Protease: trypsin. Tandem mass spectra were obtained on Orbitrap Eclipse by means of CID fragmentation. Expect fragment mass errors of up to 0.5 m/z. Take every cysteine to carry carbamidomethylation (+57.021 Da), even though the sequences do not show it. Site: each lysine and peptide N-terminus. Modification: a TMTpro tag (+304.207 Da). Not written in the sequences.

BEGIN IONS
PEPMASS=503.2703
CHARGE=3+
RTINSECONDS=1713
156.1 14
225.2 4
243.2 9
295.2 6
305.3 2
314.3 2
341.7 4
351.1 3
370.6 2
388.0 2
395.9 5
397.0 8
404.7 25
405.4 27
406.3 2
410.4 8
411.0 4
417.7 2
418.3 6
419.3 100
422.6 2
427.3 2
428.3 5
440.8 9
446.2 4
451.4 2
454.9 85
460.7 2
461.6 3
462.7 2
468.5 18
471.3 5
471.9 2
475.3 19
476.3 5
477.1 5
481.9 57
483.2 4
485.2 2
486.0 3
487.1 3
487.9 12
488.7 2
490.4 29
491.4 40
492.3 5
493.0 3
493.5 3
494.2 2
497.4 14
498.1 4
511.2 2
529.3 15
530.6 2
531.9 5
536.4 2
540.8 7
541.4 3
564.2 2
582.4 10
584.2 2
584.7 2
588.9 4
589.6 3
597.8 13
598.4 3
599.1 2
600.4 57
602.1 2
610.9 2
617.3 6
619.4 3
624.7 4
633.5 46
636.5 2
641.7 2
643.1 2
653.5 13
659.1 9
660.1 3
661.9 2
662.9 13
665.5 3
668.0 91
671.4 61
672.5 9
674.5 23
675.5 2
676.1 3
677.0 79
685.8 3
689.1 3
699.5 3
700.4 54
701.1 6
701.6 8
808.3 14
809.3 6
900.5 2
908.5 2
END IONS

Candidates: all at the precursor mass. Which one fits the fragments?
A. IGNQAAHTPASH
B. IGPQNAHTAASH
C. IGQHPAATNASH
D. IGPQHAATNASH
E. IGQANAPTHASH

IGPQHAATNASH, choice D.

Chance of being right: 99%
Annotation: 156.1 y1 | 243.2 y2 | 404.7 y8++ | 418.3 b1 | 419.3 b5++ | 428.3 y4 | 454.9 b6++ | 475.3 b2 | 476.3 b2 13C | 490.4 b7++ | 497.4 parent-H2O+++ | 529.3 y5 | 540.8 b8++ | 597.8 b9++ | 600.4 y6 | 633.5 b10++ | 668.0 b11-H2O++ | 671.4 y7 | 672.5 y7 13C | 677.0 b11++ | 700.4 b4 | 808.3 y8 | 809.3 y8 13C